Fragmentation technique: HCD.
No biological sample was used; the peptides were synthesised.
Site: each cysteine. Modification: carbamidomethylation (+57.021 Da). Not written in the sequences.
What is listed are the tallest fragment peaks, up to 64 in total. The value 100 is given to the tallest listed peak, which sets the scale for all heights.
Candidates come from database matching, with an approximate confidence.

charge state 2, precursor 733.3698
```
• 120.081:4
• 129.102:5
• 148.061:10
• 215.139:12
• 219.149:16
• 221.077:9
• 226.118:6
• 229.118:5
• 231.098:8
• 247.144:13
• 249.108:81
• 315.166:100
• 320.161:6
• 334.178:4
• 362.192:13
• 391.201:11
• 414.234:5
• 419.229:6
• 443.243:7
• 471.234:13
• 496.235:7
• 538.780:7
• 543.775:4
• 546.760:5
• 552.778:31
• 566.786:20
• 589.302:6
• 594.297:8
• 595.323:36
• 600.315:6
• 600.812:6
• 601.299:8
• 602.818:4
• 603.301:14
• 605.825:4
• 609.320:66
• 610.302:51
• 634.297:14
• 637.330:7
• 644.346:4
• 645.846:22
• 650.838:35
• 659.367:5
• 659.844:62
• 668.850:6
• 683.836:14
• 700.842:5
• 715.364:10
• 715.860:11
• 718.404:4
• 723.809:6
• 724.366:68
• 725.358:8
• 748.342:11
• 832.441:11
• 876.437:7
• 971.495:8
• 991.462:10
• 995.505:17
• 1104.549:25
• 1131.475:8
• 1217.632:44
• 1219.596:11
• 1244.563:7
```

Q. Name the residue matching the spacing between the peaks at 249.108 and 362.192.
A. The spacing comes out at 113.084. That corresponds to leucine or isoleucine (L/I), residue mass 113.084.

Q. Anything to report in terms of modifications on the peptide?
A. No reportable modification.

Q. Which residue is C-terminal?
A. E = glutamate.

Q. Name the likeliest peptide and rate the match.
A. VFSHYNKDLLTE
Confidence in the match: 99%

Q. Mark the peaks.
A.
mz,ion
148.061,y1 +E
249.108,y2 +T
362.192,y3 +L
718.404,y6 +KDL
832.441,y7 +N
995.505,y8 +Y
566.786,y9 2+ +H
1219.596,y10 +S
610.302,y10 2+
683.836,y11 2+ +F
247.144,b2 +VF
334.178,b3 +S
471.234,b4 +H
634.297,b5 +Y
748.342,b6 +N
876.437,b7 +K
991.462,b8 +D
496.235,b8 2+
1104.549,b9 +L
552.778,b9 2+
1217.632,b10 +L
609.320,b10 2+
659.844,b11 2+ +T
231.098,y2-H2O
601.299,y10-H2O 2+
543.775,b9-H2O 2+
600.315,b10-H2O 2+
600.812,b10-NH3 2+
650.838,b11-H2O 2+
219.149,a2
443.243,a4
724.366,parent-H2O 2+
215.139,internal-LT
229.118,internal-DL
120.081,immonium F